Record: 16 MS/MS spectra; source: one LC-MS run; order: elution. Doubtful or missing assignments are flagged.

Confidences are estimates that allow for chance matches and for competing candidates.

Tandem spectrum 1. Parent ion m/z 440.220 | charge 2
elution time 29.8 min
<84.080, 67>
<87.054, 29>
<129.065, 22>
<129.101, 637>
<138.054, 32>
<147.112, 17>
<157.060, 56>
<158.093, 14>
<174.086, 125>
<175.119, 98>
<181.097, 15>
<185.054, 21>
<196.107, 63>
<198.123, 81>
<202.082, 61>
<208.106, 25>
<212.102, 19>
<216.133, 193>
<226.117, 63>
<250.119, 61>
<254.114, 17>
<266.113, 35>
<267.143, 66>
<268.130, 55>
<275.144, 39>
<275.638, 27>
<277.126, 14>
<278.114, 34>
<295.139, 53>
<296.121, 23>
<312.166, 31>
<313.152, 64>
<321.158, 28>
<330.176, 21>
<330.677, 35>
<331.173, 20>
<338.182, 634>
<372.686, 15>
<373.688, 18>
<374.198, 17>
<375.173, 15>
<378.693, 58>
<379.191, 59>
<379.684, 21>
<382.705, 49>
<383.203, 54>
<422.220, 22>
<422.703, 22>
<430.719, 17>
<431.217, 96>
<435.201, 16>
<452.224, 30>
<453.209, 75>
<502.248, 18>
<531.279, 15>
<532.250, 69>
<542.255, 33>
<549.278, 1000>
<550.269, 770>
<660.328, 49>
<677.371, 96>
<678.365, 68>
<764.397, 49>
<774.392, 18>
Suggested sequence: NSKPN[Deamidated]YR
Probability: 0.55
Close rivals: N[Deamidated]SKPNYR (0.40)
The site of the modification is ambiguous.
Explained peaks for the first candidate: 84.08 (Imm-K-NH3) | 87.05 (a(1)) | 158.09 (y(1)-NH3) | 174.09 (a(2)) | 175.12 (y(1)) | 185.05 (b(2)-NH3) | 198.12 (int SK-H2O) | 202.08 (b(2)) | 216.13 (int SK) | 275.64 (y(4)++) | 312.17 (b(3)-H2O) | 313.15 (b(3)-NH3) | 321.16 (y(2)-NH3) | 330.18 (b(3)) | 331.17 (y(5)-NH3++) | 338.18 (y(2)) | 374.20 (y(6)-H2O++) | 383.20 (y(6)++) | 431.22 (p-H2O++) | 435.20 (y(3)-H2O) | 453.21 (y(3)) | 532.25 (y(4)-H2O) | 542.26 (b(5)) | 550.27 (y(4)) | 678.37 (y(5))

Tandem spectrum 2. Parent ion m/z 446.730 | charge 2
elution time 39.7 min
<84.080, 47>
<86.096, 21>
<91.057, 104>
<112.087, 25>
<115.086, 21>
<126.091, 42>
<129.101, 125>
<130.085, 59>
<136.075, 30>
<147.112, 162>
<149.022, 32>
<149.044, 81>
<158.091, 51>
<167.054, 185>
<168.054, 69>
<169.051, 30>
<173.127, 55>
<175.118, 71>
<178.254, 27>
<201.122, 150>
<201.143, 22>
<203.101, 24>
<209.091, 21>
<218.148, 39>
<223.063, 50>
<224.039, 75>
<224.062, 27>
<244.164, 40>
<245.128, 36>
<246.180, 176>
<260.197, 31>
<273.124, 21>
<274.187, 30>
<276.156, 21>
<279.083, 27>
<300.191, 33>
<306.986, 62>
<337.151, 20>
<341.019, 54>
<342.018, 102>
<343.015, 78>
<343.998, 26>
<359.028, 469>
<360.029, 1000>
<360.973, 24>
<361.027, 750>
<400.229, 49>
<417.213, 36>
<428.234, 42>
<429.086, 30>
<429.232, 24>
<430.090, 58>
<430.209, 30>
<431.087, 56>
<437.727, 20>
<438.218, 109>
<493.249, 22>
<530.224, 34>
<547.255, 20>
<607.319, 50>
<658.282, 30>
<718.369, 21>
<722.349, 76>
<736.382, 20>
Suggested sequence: K[Acetyl]DFNQAK
Probability: 0.25
Close rivals: [Acetyl]-KDFNQAK (0.15)
The site of the modification is ambiguous.
Explained peaks for the first candidate: 84.08 (Imm-K-NH3) | 126.09 (Imm-K(ac)-NH3) | 129.10 (y(1)-H2O) | 130.09 (y(1)-NH3) | 147.11 (y(1)) | 201.12 (y(2)-NH3) | 218.15 (y(2)) | 437.73 (p-H2O++) | 438.22 (p-NH3++) | 530.22 (b(4)-NH3) | 547.26 (b(4)) | 607.32 (y(5)) | 658.28 (b(5)-NH3) | 722.35 (y(6))

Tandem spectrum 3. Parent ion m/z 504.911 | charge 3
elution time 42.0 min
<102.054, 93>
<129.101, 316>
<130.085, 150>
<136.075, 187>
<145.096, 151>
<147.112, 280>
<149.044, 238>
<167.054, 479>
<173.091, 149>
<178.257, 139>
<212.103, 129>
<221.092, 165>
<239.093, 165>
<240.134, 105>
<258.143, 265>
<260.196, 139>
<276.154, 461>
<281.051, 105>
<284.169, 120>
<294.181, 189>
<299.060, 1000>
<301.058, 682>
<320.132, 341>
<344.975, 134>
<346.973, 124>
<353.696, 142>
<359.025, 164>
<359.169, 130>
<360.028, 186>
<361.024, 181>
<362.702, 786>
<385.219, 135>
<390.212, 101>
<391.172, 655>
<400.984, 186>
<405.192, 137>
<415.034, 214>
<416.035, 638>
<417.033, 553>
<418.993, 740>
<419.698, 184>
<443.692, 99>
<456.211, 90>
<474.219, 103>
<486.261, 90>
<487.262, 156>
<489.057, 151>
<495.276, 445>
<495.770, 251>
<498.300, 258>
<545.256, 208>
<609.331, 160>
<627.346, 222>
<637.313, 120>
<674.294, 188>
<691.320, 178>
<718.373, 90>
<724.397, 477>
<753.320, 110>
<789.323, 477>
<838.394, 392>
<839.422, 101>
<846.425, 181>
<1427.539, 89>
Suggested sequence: KEDTAEDPEITHK
Probability: 0.99
Molecular formula: C63H101N17O26 | Specificity: one end was not made by the enzyme | Stretches of unproven order: K1-E2, D3-T4
Explained peaks: 102.05 (Imm-E) | 129.10 (y(1)-H2O) | 130.09 (y(1)-NH3) | 147.11 (y(1)) | 240.13 (b(2)-H2O) | 258.14 (b(2)) | 284.17 (y(2)) | 353.70 (y(6)-H2O++) | 362.70 (y(6)++) | 385.22 (y(3)) | 443.69 (b(8)++) | 456.21 (b(4)-H2O) | 474.22 (b(4)) | 498.30 (y(4)) | 545.26 (b(5)) | 609.33 (y(5)-H2O) | 627.35 (y(5)) | 674.29 (b(6)) | 724.40 (y(6)) | 789.32 (b(7)) | 839.42 (y(7))

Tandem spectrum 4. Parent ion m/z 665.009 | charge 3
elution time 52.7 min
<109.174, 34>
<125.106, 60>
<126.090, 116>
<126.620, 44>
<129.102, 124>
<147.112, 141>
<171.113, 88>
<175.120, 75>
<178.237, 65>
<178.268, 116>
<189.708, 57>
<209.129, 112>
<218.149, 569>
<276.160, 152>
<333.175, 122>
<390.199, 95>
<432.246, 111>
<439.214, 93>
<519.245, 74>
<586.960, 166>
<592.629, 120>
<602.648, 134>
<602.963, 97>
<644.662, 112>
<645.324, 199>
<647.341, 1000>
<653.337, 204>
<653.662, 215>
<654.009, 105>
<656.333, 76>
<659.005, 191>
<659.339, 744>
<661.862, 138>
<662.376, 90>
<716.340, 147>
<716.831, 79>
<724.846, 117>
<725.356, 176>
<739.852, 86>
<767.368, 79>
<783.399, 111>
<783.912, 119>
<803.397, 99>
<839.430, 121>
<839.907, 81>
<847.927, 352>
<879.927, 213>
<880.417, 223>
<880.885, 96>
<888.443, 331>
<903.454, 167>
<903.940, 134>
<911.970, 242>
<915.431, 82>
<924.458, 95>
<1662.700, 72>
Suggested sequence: [Acetyl]-KQEQDQIRNEHIVDAK
Probability: 0.55
Close rivals: K[Acetyl]QEQDQIRNEHIVDAK (0.35)
The site of the modification is ambiguous.
Explained peaks for the first candidate: 129.10 (y(1)-H2O) | 147.11 (y(1)) | 171.11 (b(1)) | 218.15 (y(2)) | 333.18 (y(3)) | 432.25 (y(4)) | 653.34 (y(11)-NH3++) | 659.01 (p-H2O+++) | 659.34 (p-NH3+++) | 661.86 (y(11)++) | 716.34 (b(11)-NH3++) | 724.85 (b(11)++) | 783.40 (y(13)++) | 839.43 (y(14)-NH3++) | 847.93 (y(14)++) | 879.93 (b(14)-NH3++) | 888.44 (b(14)++) | 903.45 (y(15)-NH3++) | 911.97 (y(15)++) | 915.43 (b(15)-NH3++)

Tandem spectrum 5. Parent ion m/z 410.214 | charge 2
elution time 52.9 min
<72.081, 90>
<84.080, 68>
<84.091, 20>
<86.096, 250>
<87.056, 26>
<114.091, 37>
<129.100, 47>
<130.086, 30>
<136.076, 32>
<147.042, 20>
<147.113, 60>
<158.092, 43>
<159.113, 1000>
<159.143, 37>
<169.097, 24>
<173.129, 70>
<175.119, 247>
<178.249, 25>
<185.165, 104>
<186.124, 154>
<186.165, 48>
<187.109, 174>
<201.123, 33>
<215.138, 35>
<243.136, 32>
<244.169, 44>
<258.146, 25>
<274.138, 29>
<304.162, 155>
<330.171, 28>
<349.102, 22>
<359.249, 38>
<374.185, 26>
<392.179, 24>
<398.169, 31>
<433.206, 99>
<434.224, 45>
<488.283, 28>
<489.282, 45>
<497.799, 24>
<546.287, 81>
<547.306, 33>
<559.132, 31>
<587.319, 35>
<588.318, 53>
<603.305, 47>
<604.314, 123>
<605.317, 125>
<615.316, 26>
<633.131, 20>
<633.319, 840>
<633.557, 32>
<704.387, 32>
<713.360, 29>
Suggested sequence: SVSLEER
Probability: 0.98
Molecular formula: C33H58N10O14 | Specificity: one end was not made by the enzyme | Stretches of unproven order: S1-V2
Explained peaks: 72.08 (Imm-V) | 86.10 (Imm-L/I) | 158.09 (y(1)-NH3) | 159.11 (a(2)) | 169.10 (b(2)-H2O) | 173.13 (int SL-CO) | 175.12 (y(1)) | 187.11 (b(2)) | 201.12 (int SL) | 215.14 (int LE-CO) | 243.14 (int LE) | 274.14 (b(3)) | 304.16 (y(2)) | 433.21 (y(3)) | 546.29 (y(4)) | 615.32 (y(5)-H2O) | 633.32 (y(5))

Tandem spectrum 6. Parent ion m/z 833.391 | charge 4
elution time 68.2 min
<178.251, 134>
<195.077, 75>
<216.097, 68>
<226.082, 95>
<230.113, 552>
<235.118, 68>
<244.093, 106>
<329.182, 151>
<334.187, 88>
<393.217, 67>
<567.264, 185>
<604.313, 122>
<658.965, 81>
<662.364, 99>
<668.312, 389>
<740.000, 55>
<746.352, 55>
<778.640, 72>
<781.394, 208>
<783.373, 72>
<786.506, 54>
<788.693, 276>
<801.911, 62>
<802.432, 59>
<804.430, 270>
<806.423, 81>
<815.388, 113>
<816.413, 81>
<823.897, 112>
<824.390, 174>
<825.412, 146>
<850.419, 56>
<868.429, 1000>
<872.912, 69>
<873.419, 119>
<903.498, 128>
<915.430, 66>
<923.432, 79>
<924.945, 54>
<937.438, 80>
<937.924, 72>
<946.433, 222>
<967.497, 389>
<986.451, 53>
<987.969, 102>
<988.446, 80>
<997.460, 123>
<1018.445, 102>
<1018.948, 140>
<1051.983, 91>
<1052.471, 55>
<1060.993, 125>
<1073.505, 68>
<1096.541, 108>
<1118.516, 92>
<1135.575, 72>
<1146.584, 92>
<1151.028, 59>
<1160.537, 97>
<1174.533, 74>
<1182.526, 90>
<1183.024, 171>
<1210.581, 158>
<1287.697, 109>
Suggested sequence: TQVPHVYTM[+31.9898]SPTKEEMTQNEVSITC[+71.0371]M[+15.9949]VK
Probability: 0.20
Close rivals: TQVPHVYTMSPTKEEM[+31.9898]TQNEVSITC[+71.0371]M[+15.9949]VK (0.15)
The site of the modification is ambiguous.
Explained peaks for the first candidate: 216.10 (int NE-CO) | 226.08 (int NE-H2O) | 230.11 (b(2)) | 235.12 (int PH) | 244.09 (int NE) | 329.18 (b(3)) | 334.19 (int VPH) | 393.22 (y(3)) | 567.26 (y(4)) | 604.31 (y(5)-CH4SO) | 662.36 (b(6)) | 668.31 (y(5)) | 781.39 (y(6)) | 788.69 (b(20)+++) | 804.43 (y(7)-CH4SO) | 850.42 (y(7)-H2O) | 868.43 (y(7)) | 903.50 (y(8)-CH4SO) | 923.43 (y(23)+++) | 937.92 (b(16)-NH3++) | 946.43 (b(16)++) | 967.50 (y(8)) | 988.45 (b(17)-NH3++) | 1051.98 (b(18)-H2O++) | 1052.47 (b(18)-NH3++) | 1060.99 (b(18)++) | 1096.54 (y(9)) | 1146.58 (y(10)-CH4SO) | 1182.53 (b(20)++) | 1183.02 (b(20)++ isotope) | 1210.58 (y(10))

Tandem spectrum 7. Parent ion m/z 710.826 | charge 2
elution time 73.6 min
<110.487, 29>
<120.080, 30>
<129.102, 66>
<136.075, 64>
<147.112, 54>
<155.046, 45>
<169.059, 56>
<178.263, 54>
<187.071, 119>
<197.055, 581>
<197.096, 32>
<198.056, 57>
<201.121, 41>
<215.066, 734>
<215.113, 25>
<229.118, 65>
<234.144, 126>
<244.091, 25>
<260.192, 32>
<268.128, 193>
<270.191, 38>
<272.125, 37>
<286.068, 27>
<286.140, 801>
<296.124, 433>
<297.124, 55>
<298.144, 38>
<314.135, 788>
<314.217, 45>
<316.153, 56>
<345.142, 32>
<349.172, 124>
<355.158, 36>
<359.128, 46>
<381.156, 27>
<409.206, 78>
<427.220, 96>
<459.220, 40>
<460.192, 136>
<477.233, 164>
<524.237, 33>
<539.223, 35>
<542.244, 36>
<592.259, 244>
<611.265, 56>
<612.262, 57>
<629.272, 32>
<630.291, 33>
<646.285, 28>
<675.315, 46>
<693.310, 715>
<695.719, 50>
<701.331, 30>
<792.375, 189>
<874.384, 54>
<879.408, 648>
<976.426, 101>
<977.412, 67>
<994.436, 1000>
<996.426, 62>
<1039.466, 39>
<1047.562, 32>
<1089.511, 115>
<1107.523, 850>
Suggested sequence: [Acetyl]-DGVLDSVTDQDSK
Probability: 0.55
Explained peaks: 129.10 (y(1)-H2O) | 147.11 (y(1)) | 187.07 (a(2)) | 197.06 (b(2)-H2O) | 215.07 (b(2)) | 229.12 (int LD) | 234.14 (y(2)) | 286.14 (a(3)) | 296.12 (b(3)-H2O) | 314.14 (b(3)) | 316.15 (int LDS) | 345.14 (int TDQ) | 349.17 (y(3)) | 409.21 (b(4)-H2O) | 427.22 (b(4)) | 459.22 (y(4)-H2O) | 477.23 (y(4)) | 524.24 (b(5)-H2O) | 542.24 (b(5)) | 592.26 (y(5)) | 611.27 (b(6)-H2O) | 629.27 (b(6)) | 693.31 (y(6)) | 792.38 (y(7)) | 879.41 (y(8)) | 976.43 (y(9)-H2O) | 977.41 (y(9)-NH3) | 994.44 (y(9)) | 1089.51 (y(10)-H2O) | 1107.52 (y(10))

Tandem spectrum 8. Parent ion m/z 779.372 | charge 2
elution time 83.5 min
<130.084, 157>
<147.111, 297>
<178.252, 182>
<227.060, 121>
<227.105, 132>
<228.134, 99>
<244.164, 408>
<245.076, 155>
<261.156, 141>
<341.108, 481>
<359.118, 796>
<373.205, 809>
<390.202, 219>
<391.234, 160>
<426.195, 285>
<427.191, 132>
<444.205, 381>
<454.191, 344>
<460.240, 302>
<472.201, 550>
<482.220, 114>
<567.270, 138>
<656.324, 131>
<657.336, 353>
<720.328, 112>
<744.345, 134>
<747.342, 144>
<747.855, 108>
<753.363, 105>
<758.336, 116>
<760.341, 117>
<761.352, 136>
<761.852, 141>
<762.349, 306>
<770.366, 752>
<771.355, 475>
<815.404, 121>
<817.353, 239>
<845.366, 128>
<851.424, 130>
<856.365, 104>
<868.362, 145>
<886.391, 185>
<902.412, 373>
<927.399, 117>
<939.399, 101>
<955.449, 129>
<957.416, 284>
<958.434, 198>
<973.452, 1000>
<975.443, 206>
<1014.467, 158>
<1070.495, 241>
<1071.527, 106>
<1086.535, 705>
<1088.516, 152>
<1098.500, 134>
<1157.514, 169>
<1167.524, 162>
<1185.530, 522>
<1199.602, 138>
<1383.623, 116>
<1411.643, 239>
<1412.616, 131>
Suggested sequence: no confident match

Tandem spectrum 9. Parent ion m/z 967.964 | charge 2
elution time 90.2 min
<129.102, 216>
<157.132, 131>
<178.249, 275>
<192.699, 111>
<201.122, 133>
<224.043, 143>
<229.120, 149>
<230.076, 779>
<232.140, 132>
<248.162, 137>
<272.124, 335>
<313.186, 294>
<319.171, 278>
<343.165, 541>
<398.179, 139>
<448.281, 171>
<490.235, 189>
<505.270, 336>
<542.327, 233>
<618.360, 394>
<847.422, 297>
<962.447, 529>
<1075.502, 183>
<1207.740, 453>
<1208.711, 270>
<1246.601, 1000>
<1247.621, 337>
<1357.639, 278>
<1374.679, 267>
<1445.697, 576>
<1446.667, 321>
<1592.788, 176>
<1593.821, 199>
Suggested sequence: DNLFAQGNIDNDLSVSGR
Probability: 0.99
Molecular formula: C80H127N25O31 | Specificity: one end was not made by the enzyme | Stretches of unproven order: D1-N2, G7-I9, N11-D12, S14-V15, G17-R18
Explained peaks: 201.12 (int LS) | 229.12 (int ID) | 230.08 (b(2)) | 232.14 (y(2)) | 319.17 (y(3)) | 343.17 (b(3)) | 490.24 (b(4)) | 505.27 (y(5)) | 618.36 (y(6)) | 847.42 (y(8)) | 962.45 (y(9)) | 1246.60 (y(12)) | 1357.64 (y(13)-NH3) | 1374.68 (y(13)) | 1445.70 (y(14)) | 1592.79 (y(15))

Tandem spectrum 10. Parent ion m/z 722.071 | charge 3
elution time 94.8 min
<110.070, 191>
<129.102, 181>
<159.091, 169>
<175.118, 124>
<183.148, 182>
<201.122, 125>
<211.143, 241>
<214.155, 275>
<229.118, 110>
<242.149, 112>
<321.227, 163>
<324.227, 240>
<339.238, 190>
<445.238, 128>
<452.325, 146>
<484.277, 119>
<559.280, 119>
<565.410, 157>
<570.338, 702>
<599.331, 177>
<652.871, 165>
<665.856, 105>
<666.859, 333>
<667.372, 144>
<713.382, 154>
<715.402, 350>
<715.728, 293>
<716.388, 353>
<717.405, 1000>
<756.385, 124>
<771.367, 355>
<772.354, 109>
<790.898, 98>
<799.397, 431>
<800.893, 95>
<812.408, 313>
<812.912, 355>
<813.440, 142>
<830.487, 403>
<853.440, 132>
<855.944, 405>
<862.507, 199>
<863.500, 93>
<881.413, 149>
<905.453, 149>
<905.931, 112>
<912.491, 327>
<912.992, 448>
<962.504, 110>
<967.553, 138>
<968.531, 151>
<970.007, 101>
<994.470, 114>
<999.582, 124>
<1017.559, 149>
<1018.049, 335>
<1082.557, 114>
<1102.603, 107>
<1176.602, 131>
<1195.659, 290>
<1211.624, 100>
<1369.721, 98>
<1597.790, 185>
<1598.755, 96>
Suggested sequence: unidentified

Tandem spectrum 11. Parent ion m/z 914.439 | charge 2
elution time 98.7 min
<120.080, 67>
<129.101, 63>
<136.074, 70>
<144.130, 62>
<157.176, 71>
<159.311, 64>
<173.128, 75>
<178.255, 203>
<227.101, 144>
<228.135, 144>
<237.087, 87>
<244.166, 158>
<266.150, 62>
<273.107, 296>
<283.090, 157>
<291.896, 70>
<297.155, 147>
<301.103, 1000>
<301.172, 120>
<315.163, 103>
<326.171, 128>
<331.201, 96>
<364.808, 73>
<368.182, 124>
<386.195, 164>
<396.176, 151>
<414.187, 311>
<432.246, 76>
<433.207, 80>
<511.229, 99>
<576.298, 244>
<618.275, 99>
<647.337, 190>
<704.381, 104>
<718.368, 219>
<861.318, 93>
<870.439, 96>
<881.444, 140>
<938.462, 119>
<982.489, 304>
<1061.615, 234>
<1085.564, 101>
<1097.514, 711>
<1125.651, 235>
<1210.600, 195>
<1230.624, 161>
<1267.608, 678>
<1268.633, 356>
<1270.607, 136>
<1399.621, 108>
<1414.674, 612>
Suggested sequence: [Acetyl]-EEIFGLDTYAAGSTSPK
Probability: 0.70
Explained peaks: 120.08 (Imm-F) | 129.10 (y(1)-H2O) | 136.07 (Imm-Y) | 244.17 (y(2)) | 273.11 (a(2)) | 283.09 (b(2)-H2O) | 301.10 (b(2)) | 331.20 (y(3)) | 386.20 (a(3)) | 396.18 (b(3)-H2O) | 414.19 (b(3)) | 432.25 (y(4)) | 433.21 (int FGLD) | 576.30 (y(6)) | 618.28 (b(5)) | 647.34 (y(7)) | 718.37 (y(8)) | 881.44 (y(9)) | 982.49 (y(10)) | 1097.51 (y(11)) | 1210.60 (y(12)) | 1267.61 (y(13)) | 1414.67 (y(14))

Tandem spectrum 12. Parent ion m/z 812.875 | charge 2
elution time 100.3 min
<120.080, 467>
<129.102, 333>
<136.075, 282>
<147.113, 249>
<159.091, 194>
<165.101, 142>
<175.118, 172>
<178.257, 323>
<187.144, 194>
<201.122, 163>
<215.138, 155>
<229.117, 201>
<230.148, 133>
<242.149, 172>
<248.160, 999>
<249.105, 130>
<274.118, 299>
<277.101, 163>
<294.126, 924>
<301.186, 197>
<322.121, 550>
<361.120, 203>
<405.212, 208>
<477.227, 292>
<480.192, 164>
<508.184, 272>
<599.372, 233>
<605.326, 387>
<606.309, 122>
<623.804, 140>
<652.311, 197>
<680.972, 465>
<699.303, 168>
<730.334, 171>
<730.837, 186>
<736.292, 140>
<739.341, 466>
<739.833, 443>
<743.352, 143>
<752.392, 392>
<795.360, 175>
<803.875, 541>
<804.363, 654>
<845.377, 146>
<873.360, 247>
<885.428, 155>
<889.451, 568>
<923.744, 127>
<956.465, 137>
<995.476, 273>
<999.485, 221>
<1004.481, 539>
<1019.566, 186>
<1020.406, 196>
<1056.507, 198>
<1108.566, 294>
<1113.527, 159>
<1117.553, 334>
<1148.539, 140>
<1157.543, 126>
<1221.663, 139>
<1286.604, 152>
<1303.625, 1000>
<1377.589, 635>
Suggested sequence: FC[+71.0371]GEIDHFKNDTK
Probability: 0.90
Explained peaks: 120.08 (Imm-F) | 129.10 (y(1)-H2O) | 147.11 (y(1)) | 201.12 (int ID-CO) | 229.12 (int ID) | 230.15 (y(2)-H2O) | 248.16 (y(2)) | 294.13 (a(2)) | 322.12 (b(2)) | 477.23 (y(4)) | 480.19 (a(4)) | 508.18 (b(4)) | 605.33 (y(5)) | 623.80 (y(10)++) | 652.31 (y(11)++) | 730.33 (y(12)-H2O++) | 730.84 (y(12)-NH3++) | 736.29 (b(6)) | 739.34 (y(12)++) | 752.39 (y(6)) | 803.88 (p-H2O++) | 804.36 (p-NH3++) | 873.36 (b(7)) | 889.45 (y(7)) | 1004.48 (y(8)) | 1020.41 (b(8)) | 1117.55 (y(9)) | 1286.60 (y(11)-NH3) | 1303.63 (y(11)) | 1377.59 (b(11))

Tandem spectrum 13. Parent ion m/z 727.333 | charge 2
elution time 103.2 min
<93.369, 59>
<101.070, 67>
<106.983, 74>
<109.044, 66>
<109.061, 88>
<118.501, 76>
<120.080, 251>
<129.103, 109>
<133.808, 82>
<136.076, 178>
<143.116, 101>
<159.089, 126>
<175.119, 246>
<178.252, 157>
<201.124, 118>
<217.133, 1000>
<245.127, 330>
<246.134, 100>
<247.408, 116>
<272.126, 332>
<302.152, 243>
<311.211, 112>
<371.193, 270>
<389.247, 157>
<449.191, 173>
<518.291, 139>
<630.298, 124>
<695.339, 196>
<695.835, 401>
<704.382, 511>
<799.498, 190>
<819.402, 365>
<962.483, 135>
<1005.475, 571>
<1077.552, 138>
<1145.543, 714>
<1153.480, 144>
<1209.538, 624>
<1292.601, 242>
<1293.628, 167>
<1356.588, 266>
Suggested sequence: PFGM[Oxidation]WDWETLR
Probability: 0.99
Molecular formula: C68H92N16O18S | Stretches of unproven order: T9-L10
Explained peaks: 120.08 (Imm-F) | 159.09 (Imm-W) | 175.12 (y(1)) | 217.13 (a(2)) | 245.13 (b(2)) | 302.15 (b(3)) | 389.25 (y(3)) | 449.19 (b(4)) | 518.29 (y(4)) | 704.38 (y(5)) | 819.40 (y(6)) | 1005.48 (y(7)) | 1145.54 (y(9)-CH4SO) | 1209.54 (y(9)) | 1292.60 (y(10)-CH4SO) | 1356.59 (y(10))

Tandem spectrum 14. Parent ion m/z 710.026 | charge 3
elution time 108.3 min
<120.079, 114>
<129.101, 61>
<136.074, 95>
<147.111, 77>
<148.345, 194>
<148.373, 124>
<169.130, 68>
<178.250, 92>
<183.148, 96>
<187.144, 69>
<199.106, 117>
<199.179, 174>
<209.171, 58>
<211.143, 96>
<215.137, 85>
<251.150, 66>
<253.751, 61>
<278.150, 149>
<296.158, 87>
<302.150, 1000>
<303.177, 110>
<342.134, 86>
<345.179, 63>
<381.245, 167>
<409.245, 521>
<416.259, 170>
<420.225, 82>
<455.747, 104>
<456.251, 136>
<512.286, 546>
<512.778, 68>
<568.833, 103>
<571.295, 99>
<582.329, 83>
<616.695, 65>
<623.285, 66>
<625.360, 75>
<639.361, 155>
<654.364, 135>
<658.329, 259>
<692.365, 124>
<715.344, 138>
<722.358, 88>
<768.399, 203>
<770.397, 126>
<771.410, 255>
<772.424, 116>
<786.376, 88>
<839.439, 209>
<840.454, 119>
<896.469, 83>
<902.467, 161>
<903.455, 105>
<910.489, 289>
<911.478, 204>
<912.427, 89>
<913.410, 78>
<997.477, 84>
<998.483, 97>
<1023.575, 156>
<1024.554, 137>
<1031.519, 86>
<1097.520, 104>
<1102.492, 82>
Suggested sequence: KSPSSVEPVADM[Oxidation]LMGLFFR via the M+1 peak
Probability: 0.60
Explained peaks: 120.08 (Imm-F) | 199.11 (b(2)-NH3) | 296.16 (b(3)-NH3) | 456.25 (b(9)++) | 582.33 (y(4)) | 639.36 (y(5)) | 658.33 (y(11)++) | 770.40 (y(6)) | 903.46 (b(17)++) | 911.48 (b(9))

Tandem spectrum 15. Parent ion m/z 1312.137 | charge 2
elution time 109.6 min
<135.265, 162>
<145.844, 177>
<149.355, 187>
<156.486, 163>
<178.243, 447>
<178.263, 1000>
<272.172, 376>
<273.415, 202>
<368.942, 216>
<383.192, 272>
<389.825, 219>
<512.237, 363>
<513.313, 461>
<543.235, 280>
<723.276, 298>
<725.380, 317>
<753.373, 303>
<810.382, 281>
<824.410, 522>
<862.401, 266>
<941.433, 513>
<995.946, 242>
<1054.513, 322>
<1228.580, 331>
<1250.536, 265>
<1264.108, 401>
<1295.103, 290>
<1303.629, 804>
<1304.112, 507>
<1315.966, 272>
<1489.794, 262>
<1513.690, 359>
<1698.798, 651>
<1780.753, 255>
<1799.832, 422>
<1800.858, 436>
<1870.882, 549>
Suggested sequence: PPSTEQLATGGASVVC[+71.0371]LMNNFYPR
Probability: 0.90
Explained peaks: 272.17 (y(2)) | 383.19 (b(4)) | 512.24 (b(5)) | 543.24 (int PSTEQ) | 725.38 (a(7)) | 753.37 (b(7)) | 810.38 (y(6)) | 824.41 (b(8)) | 941.43 (y(7)) | 1054.51 (y(8)) | 1228.58 (y(9)) | 1303.63 (p-NH3++) | 1698.80 (y(15)) | 1799.83 (y(16)) | 1870.88 (y(17))

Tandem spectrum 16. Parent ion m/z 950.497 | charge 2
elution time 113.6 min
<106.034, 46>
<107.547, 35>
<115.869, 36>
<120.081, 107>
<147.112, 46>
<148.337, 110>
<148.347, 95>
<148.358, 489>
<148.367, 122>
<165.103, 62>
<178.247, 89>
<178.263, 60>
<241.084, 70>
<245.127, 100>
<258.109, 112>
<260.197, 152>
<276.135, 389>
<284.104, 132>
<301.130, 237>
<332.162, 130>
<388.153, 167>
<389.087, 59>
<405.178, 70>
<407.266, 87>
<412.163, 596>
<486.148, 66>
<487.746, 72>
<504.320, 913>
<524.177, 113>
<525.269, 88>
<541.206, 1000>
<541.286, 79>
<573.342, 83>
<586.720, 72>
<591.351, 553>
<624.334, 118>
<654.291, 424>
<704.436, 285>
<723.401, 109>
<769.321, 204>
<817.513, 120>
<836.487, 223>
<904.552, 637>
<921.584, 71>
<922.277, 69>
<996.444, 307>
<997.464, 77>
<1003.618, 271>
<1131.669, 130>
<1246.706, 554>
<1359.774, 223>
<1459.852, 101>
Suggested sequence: unknown

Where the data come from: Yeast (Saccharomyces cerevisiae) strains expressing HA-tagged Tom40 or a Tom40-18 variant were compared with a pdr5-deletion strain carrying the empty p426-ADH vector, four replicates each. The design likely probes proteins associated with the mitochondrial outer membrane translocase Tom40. Sample conditions: organism: Saccharomyces cerevisiae. Digestion enzyme: trypsin. Precursors were fragmented using HCD.